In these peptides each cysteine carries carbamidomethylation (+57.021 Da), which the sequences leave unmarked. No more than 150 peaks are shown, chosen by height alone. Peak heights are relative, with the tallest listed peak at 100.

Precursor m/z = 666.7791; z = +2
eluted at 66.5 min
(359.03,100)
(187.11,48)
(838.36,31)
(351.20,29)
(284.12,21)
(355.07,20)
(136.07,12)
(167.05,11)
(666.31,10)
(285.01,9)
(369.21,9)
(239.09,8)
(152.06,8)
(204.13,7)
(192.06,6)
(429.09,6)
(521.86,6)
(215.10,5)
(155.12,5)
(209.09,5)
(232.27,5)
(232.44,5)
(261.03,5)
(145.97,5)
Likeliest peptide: DVS(ph)LGDWEFGK
Confidence: firm, 99%
Mods: phosphorylation on S3 | Formula: C57H82N13O22P | Error: +0.1 ppm | Cleavages seen: 4 of 10 | Organism: Homo sapiens
Annotation: {"187.11": "a2", "838.36": "y7", "351.20": "y3", "284.12": "b3-98", "204.13": "y2", "215.10": "b2"}

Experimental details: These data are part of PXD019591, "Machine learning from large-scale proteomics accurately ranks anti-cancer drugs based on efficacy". Organism: Homo sapiens. Conditions of this sample: material: cancer cell line. Digestion of the proteins employed trypsin. The experiment used Q Exactive Plus as its mass spectrometer.